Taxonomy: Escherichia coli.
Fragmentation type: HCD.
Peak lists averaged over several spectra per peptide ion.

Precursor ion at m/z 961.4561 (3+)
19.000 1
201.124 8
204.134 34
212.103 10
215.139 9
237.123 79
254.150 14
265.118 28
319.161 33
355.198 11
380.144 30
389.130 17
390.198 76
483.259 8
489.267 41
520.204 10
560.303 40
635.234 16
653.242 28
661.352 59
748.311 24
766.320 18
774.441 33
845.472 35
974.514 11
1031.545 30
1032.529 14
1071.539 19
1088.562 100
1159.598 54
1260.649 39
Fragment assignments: 1088.56: y12, 237.12: a2, 390.20: y4, 661.35: y7, 1159.60: y13, 489.27: y5, 560.30: y6, 1260.65: y14, 845.47: y9, 204.13: y2, 774.44: y8, 319.16: y3, 1031.55: y11, 380.14: b3, 265.12: b2, 653.24: b6, 748.31: b7-H2O, 1071.54: y12-NH3, 766.32: b7, 389.13: int. DSAD, 635.23: b6-H2O, 974.51: y10, 520.20: b5-H2O, 215.14: int. LT
Top hit: TYDSADLN(deam)GGN(deam)LQTGLTAGGEALTAVAN(deam)GK (high)
PTMs: deamidation on N8, deamidation on N11 and deamidation on N28; Explained intensity: 93%; Backbone bonds with an ion: 17 of 29; Protein match: Flagellin (fliC, P04949)